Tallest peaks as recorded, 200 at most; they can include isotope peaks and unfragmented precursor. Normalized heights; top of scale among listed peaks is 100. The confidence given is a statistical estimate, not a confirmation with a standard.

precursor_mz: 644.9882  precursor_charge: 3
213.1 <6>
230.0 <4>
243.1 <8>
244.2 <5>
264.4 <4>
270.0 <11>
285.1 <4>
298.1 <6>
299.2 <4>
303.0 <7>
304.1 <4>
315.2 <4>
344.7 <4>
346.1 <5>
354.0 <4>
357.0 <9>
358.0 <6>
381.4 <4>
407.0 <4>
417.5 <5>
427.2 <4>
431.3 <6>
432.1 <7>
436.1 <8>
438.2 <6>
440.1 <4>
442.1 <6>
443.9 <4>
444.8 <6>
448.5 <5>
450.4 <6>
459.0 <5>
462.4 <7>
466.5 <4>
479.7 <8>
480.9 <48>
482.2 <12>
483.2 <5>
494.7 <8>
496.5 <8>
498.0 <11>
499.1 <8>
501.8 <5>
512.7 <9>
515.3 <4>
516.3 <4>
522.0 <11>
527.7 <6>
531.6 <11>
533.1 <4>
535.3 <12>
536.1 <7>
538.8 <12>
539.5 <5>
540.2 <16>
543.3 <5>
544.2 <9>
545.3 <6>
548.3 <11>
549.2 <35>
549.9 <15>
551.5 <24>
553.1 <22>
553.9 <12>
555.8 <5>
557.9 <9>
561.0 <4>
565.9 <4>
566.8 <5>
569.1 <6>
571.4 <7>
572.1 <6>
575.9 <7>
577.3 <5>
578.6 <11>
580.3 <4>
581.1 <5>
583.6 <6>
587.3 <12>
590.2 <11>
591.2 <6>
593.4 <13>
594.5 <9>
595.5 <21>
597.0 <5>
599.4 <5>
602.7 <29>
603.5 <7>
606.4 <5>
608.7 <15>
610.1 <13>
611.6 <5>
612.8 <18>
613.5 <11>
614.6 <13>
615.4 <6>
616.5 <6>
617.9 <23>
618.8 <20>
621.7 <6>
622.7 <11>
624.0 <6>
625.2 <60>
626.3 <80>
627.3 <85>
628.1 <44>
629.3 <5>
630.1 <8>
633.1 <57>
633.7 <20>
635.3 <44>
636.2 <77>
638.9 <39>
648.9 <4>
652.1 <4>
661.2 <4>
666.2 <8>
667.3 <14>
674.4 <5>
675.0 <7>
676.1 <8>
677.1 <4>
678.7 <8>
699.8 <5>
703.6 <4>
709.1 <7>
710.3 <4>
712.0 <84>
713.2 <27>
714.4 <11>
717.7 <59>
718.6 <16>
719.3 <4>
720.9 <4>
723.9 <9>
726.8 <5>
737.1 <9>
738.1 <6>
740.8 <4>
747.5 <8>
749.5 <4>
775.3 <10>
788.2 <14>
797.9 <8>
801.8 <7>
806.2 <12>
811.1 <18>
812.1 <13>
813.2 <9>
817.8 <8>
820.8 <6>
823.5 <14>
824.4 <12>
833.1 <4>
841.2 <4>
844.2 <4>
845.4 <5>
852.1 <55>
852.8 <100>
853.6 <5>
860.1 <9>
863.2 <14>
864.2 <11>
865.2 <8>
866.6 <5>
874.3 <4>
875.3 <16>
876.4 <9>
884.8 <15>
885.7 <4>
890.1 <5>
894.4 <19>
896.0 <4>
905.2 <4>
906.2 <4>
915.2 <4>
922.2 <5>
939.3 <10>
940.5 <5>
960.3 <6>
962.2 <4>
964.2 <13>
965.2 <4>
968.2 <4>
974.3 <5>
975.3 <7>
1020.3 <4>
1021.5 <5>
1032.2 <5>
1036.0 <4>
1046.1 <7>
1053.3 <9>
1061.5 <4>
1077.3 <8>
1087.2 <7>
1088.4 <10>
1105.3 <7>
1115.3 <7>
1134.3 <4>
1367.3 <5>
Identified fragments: y4 = 549.2; y5 = 712.0; y6 = 811.1; y7 = 939.3; y8 = 1053.3; y10^2 = 625.2; y12^2 = 717.7; y13^2 = 775.3; y15^2 = 852.8; b2 = 230.0; b10^2 = 498.0; b5-18 = 480.9; b16-18^2 = 884.8; prec-18^3 = 638.9; y5 iso1 = 713.2; y7 iso1 = 940.5
Call: QTGPDGKPVNQVYLC[Carbamidomethyl]EK
Chance of being right: 99%
Close rivals: none
PTMs: carbamidomethylation on C15
Precursor mass error: +0.9 ppm
Explained intensity: 23%
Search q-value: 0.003
Protein match: Succinate--CoA ligase [ADP-forming] subunit beta, mitochondrial (KP509_13G077600, A0A8T2TJ41)
Protein's organism: Ceratopteris richardii
Measured neutral mass: 1931.943 Da
Residues the ladder does not order: Q1-T2, G3-P4, G6-K7, P8-V9, L14-K17

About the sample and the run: Sampled organism(s): Ceratopteris richardii. Experimental condition: run type: fraction series; material: frond extract; extract: native extract, size exclusion chromatography. The proteins had been digested by trypsin. The spectra were recorded on Orbitrap Fusion. Fragment m/z values are accurate only to about 0.5.